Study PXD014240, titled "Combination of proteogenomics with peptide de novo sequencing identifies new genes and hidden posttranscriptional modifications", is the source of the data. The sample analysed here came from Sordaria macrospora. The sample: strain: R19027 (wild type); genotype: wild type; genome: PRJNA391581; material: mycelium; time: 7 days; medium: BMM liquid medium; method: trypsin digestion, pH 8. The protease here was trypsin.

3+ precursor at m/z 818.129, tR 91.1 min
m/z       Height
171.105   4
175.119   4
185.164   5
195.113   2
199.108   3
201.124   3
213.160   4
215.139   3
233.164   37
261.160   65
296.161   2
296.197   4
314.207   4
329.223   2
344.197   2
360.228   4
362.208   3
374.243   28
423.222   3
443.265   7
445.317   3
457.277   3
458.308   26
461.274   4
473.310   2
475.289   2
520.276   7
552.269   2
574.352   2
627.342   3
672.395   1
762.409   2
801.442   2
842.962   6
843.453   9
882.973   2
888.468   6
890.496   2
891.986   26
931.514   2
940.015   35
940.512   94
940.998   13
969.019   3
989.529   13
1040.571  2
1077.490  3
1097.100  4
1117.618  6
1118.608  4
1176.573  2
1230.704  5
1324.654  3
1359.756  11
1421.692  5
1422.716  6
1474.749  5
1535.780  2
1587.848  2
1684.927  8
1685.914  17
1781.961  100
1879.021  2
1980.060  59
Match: IFLVTPPPLDELKTSEVDLGIR
Est. probability: 0.99
Lower-ranked matches: -
Molecular formula: C113H186N26O34; Theoretical neutral mass: 2451.3625 Da; Bonds covered: 18 of 21; Protein match: SGNH hydrolase-type esterase domain-containing protein (SMACR_08835, A0A8S8ZB01); Protein positions: 166-187; Taxon: Sordaria macrospora; Neutral mass: 2451.365 Da
Peak identities: 175.12 (y1 +R) | 458.31 (y4 +LGI) | 672.40 (y6 +VD) | 801.44 (y7 +E) | 888.47 (y8 +S) | 989.53 (y9 +T) | 1117.62 (y10 +K) | 1230.70 (y11 +L) | 1359.76 (y12 +E) | 1474.75 (y13 +D) | 1587.85 (y14 +L) | 1684.93 (y15 +P) | 842.96 (y15^2+) | 1781.96 (y16 +P) | 1879.02 (y17 +P) | 940.02 (y17^2+) | 1980.06 (y18 +T) | 261.16 (b2 +IF) | 374.24 (b3 +L) | 473.31 (b4 +V) | 574.35 (b5 +T) | 940.51 (b17^2+) | 882.97 (y16-NH3^2+) | 931.51 (b17-H2O^2+) | 233.16 (a2) | 445.32 (a4) | 185.16 (internal LV-CO) | 195.11 (internal PP) | 199.11 (internal TP) | 201.12 (internal VT) | 213.16 (internal LV) | 296.16 (internal TPP) | 296.20 (internal LVT-H2O) | 314.21 (internal LVT) | 360.23 (internal FLV) | 423.22 (internal PPLD) | 461.27 (internal FLVT) | 520.28 (internal PPPLD) | 552.27 (internal PPLDE)